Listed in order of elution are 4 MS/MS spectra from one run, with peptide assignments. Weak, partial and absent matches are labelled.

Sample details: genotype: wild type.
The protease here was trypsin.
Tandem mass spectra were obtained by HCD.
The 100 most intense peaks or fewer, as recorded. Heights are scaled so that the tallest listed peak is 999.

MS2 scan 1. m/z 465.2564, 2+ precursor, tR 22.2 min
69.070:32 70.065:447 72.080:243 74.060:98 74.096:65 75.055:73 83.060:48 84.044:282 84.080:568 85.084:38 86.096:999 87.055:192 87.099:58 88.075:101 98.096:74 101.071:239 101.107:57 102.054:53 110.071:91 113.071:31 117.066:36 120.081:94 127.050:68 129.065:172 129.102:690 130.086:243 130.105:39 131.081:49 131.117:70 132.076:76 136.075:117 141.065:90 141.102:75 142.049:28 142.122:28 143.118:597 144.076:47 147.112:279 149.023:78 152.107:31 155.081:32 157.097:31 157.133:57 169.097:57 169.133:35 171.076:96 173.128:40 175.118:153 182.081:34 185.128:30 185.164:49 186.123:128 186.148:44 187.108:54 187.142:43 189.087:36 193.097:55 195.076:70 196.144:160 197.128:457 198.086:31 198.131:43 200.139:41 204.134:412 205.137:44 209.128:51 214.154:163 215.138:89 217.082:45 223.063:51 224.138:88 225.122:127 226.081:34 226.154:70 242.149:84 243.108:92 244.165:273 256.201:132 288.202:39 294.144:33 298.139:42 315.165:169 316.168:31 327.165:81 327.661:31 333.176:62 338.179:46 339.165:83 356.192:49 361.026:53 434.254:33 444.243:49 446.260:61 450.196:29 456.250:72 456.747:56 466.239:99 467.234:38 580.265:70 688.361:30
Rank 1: QLNQLEGK (0.99)
PTMs: none; Explained intensity: 48%; Peptide ends: one end was not made by the enzyme
Fragment assignments: 84.044 = imm E-H2O; 84.080 = imm K-NH3; 85.084 = imm K-NH3 iso1; 86.096 = imm L/I; 87.055 = imm N; 87.099 = imm L/I iso1; 101.071 = a1; 101.107 = imm K; 102.054 = imm E; 129.102 = y1-H2O; 130.086 = y1-NH3; 130.105 = y1-H2O iso1; 147.112 = y1; 186.123 = y2-H2O; 187.108 = y2-NH3; 204.134 = y2; 205.137 = y2 iso1; 214.154 = a2; 224.138 = b2-H2O; 225.122 = b2-NH3; 242.149 = b2; 315.165 = y3-H2O; 316.168 = y3-H2O iso1; 333.176 = y3; 338.179 = b3-H2O; 339.165 = b3-NH3; 356.192 = b3; 446.260 = y4; 456.250 = precursor-H2O 2+; 456.747 = precursor-H2O 2+ iso1; 688.361 = y6

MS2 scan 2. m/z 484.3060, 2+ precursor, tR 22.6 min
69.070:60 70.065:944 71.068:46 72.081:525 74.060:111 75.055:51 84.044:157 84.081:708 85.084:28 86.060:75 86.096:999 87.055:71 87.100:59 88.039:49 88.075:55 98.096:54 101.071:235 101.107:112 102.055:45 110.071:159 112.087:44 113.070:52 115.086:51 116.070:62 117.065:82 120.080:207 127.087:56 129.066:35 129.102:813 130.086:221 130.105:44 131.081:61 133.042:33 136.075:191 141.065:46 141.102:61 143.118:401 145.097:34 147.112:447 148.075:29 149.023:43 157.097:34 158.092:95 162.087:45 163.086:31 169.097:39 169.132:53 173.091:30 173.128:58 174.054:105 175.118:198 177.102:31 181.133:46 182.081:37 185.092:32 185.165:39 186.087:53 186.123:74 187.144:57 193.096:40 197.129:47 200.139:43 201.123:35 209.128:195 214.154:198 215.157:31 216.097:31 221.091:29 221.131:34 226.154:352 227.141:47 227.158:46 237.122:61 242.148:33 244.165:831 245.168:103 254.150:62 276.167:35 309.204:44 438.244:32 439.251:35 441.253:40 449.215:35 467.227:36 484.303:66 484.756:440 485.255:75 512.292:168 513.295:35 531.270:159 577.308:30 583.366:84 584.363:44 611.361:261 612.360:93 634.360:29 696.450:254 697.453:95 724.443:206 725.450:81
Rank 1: [Carbamidomethyl]-RVQAVIPK (0.30); or something unlisted (0.70)
Fragment assignments: 70.065 = imm P; 71.068 = imm P iso1; 72.081 = imm V; 84.044 = imm Q-NH3; 84.081 = imm K-NH3; 85.084 = imm K-NH3 iso1; 86.096 = imm L/I; 87.100 = imm L/I iso1; 101.071 = imm Q; 101.107 = imm K; 112.087 = imm R-NH3; 129.102 = y1-H2O; 130.086 = y1-NH3; 130.105 = y1-H2O iso1; 147.112 = y1; 226.154 = y2-H2O; 227.141 = y2-NH3; 227.158 = y2-H2O iso1; 244.165 = y2; 245.168 = y2 iso1; 441.253 = b3; 484.303 = precursor 2+; 512.292 = b4; 513.295 = b4 iso1; 583.366 = a5; 611.361 = b5; 612.360 = b5 iso1; 696.450 = a6; 697.453 = a6 iso1; 724.443 = b6; 725.450 = b6 iso1

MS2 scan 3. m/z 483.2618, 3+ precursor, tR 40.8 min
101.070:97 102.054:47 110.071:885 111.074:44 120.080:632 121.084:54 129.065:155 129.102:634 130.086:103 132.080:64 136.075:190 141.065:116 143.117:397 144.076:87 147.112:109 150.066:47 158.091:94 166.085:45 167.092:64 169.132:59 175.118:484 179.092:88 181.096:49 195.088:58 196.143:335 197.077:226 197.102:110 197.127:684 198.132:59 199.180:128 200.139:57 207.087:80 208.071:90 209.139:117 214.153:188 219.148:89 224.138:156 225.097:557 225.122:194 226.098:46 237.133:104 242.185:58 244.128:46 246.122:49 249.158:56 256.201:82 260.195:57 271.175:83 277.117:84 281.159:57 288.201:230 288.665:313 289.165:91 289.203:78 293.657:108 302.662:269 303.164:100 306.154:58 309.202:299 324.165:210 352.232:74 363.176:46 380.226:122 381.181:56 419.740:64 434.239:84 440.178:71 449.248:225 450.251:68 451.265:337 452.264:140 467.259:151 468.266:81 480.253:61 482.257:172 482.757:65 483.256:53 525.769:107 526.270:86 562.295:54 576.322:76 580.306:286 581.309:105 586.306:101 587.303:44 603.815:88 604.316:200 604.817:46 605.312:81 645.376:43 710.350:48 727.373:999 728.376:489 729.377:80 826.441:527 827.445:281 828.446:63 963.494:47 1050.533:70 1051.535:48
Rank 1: QLGVSHVFEYIR (0.99)
PTMs: none; Explained intensity: 62%; Peptide ends: one end was not made by the enzyme
Fragment assignments: 101.070 = a1; 102.054 = imm E; 110.071 = imm H; 111.074 = imm H iso1; 120.080 = imm F; 121.084 = imm F iso1; 136.075 = imm Y; 158.091 = y1-NH3; 175.118 = y1; 197.102 = int(SH-CO); 207.087 = int(SH-H2O); 209.139 = int(HV-CO); 214.153 = a2; 224.138 = b2-H2O; 225.097 = int(SH); 225.122 = b2-NH3; 226.098 = int(SH) iso1; 237.133 = int(HV); 244.128 = int(GVS); 271.175 = a3; 277.117 = int(FE); 281.159 = b3-H2O; 288.201 = y2; 289.203 = y2 iso1; 302.662 = b6-H2O 2+; 303.164 = b6-H2O 2+ iso1; 306.154 = int(VSH-H2O); 324.165 = int(VSH); 380.226 = b4-H2O; 434.239 = y3-NH3; 440.178 = int(FEY); 451.265 = y3; 452.264 = y3 iso1; 467.259 = b5-H2O; 468.266 = b5-H2O iso1; 483.256 = precursor 3+; 525.769 = y8 2+; 526.270 = y8 2+ iso1; 562.295 = y4-H2O; 580.306 = y4; 581.309 = y4 iso1; 603.815 = y10 2+; 604.316 = b6-H2O; 710.350 = y5-NH3; 727.373 = y5; 728.376 = y5 iso1; 729.377 = y5 iso2; 826.441 = y6; 827.445 = y6 iso1; 828.446 = y6 iso2; 963.494 = y7; 1050.533 = y8; 1051.535 = y8 iso1

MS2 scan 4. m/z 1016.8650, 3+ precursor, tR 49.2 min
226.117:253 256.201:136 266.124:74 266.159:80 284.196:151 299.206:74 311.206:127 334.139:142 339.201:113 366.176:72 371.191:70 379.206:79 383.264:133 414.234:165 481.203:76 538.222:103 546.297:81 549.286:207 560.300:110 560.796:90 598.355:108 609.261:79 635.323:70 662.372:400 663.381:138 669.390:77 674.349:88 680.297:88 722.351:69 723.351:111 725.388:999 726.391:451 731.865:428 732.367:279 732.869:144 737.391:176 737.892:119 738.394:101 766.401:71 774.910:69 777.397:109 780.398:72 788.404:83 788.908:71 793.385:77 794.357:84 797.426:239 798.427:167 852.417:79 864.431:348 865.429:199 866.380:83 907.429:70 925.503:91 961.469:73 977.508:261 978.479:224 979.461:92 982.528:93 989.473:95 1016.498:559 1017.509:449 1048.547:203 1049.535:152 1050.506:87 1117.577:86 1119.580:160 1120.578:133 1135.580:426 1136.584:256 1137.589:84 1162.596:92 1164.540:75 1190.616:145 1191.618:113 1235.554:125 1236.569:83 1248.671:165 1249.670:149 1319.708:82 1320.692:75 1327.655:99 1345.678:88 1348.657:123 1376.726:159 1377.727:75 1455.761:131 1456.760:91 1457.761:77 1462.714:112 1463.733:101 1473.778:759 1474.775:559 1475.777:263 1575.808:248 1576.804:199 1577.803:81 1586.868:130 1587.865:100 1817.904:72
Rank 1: KVADALANAAGHLDDLPGALSALSDLH[Carbamidomethyl]AHK (0.70); or something unlisted (0.30)
Fragment assignments: 226.117 = int(PGA); 266.124 = int(H[Carbamidomethyl]A); 266.159 = y2-H2O; 299.206 = b3; 339.201 = int(LPGA); 366.176 = int(HLD); 371.191 = int(ADAL); 379.206 = int(LH[Carbamidomethyl]A); 414.234 = b4; 481.203 = int(HLDD); 549.286 = y4; 560.300 = b12 2+; 598.355 = b6; 662.372 = y5; 663.381 = y5 iso1; 669.390 = b7; 674.349 = b14 2+; 723.351 = b15-NH3 2+; 731.865 = b15 2+; 732.367 = b15 2+ iso1; 732.869 = b15 2+ iso2; 737.391 = y14 2+; 737.892 = y14 2+ iso1; 738.394 = y14 2+ iso2; 766.401 = b8-NH3; 777.397 = y6; 788.404 = b16 2+; 788.908 = b16 2+ iso1; 864.431 = y7; 865.429 = y7 iso1; 925.503 = b10; 977.508 = y8; 982.528 = b11; 1048.547 = y9; 1117.577 = y10-H2O; 1119.580 = b12; 1120.578 = b12 iso1; 1135.580 = y10; 1136.584 = y10 iso1; 1137.589 = y10 iso2; 1190.616 = y23 2+; 1248.671 = y11; 1249.670 = y11 iso1; 1319.708 = y12; 1376.726 = y13; 1377.727 = y13 iso1; 1455.761 = y14-H2O; 1456.760 = y14-H2O iso1; 1457.761 = y14-H2O iso2; 1462.714 = b15; 1473.778 = y14; 1474.775 = y14 iso1; 1475.777 = y14 iso2; 1575.808 = b16; 1576.804 = b16 iso1; 1577.803 = b16 iso2; 1586.868 = y15; 1587.865 = y15 iso1